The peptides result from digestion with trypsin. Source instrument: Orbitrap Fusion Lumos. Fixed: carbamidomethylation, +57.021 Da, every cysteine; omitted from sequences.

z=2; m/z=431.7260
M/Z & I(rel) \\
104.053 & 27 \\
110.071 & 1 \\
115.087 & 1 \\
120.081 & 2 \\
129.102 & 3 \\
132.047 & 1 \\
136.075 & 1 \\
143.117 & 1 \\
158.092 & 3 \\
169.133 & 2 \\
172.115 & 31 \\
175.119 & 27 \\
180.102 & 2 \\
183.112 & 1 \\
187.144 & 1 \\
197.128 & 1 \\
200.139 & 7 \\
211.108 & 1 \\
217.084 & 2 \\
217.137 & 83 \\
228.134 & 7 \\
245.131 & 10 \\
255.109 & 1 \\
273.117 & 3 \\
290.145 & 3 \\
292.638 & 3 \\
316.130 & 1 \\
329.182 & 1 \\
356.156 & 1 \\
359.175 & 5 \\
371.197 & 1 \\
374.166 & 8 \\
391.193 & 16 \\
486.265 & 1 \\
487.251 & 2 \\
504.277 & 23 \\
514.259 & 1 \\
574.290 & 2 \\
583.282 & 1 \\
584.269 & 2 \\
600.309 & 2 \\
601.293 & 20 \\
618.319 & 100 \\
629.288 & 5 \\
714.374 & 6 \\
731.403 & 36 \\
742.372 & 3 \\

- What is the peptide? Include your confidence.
  #1 MLNLTDR: 0.99

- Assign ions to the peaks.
  - 175.119: y1
- 290.145: y2
- 391.193: y3
- 504.277: y4
- 618.319: y5
- 731.403: y6
- 245.131: b2
- 359.175: b3
- 158.092: y1-NH3
- 273.117: y2-NH3
- 374.166: y3-NH3
- 486.265: y4-H2O
- 487.251: y4-NH3
- 600.309: y5-H2O
- 601.293: y5-NH3
- 714.374: y6-NH3
- 217.137: a2
- 200.139: int LN-CO
- 217.084: int TD
- 228.134: int LN
- 329.182: int NLT
- 104.053: immonium M

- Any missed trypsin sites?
  Missed cleavages: none.

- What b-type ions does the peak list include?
  b2 and b3.

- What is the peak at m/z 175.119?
  It is y1 at m/z 175.119: the last residue (R), charge 1+.

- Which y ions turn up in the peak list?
  y1, y2, y3, y4, y5 and y6.